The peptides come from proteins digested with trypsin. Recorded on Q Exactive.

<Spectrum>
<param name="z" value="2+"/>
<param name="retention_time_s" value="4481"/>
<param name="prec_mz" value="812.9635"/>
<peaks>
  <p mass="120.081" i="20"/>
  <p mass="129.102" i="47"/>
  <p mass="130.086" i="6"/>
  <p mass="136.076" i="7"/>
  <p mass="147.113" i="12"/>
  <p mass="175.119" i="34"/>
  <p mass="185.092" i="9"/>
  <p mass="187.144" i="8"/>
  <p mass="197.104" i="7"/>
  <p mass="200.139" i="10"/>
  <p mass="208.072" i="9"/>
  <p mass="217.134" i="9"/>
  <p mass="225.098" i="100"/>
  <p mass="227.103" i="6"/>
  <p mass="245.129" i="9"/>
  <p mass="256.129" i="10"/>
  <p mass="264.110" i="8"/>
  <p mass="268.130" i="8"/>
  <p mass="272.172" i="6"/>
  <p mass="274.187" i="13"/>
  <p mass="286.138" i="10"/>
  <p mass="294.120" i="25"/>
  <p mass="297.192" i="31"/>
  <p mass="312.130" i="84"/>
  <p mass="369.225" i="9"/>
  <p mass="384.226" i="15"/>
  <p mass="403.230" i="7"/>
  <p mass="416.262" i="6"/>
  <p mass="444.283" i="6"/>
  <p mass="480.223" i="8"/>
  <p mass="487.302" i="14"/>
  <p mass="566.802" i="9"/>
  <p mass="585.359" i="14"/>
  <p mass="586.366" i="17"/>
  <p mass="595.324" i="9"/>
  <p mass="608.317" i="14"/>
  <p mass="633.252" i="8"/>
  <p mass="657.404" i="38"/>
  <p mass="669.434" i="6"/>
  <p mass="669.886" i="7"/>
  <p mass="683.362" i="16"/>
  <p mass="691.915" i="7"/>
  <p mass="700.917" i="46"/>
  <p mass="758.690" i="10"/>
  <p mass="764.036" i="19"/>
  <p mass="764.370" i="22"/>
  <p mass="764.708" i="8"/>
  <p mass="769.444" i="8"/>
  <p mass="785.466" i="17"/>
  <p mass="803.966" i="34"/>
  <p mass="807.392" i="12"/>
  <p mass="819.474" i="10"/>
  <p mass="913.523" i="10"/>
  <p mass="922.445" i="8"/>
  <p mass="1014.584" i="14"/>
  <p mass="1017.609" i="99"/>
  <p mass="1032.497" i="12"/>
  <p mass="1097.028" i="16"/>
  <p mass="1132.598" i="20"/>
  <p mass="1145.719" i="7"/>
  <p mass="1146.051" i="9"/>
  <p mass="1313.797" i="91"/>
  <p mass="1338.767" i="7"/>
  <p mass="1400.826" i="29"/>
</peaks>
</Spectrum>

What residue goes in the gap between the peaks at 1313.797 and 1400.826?
A residue mass of 87.032, that of serine (S), matches the observed gap of 87.029.

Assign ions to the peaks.
y1+ 175.119, y5+ 595.324, y9+ 1017.609, y10+ 1145.719, y12+ 1313.797, y12++ 657.404, y13+ 1400.826, y13++ 700.917, y14++ 769.444, b2+ 225.098, b3+ 312.130, b5+ 480.223, b6+ 608.317, y2-NH3+ 245.129, y13-H2O++ 691.915, b3-H2O+ 294.120, a2+ 197.104, precursor-H2O++ 803.966, int(SP) 185.092, int(AK) 200.139, int(SPA) 256.129, int(PAK) 297.192, int(SPAK) 384.226, int(PVLIFV) 669.434, Imm-F 120.081

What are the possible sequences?
SHSPAKPVLIFVSSR, 99%

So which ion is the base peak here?
m/z 225.098 = b2+; the first 2 residues (SH), charge 1+.

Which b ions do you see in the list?
b2, b3, b5 and b6.

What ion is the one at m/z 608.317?
m/z 608.317 is identified as b6+, representing the first 6 residues (SHSPAK), charge 1+.

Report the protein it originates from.
Activating signal cointegrator 1 complex subunit 3 (ASCC3, Q8N3C0, Homo sapiens), residues 1551 to 1565 (shared; other genes: 1).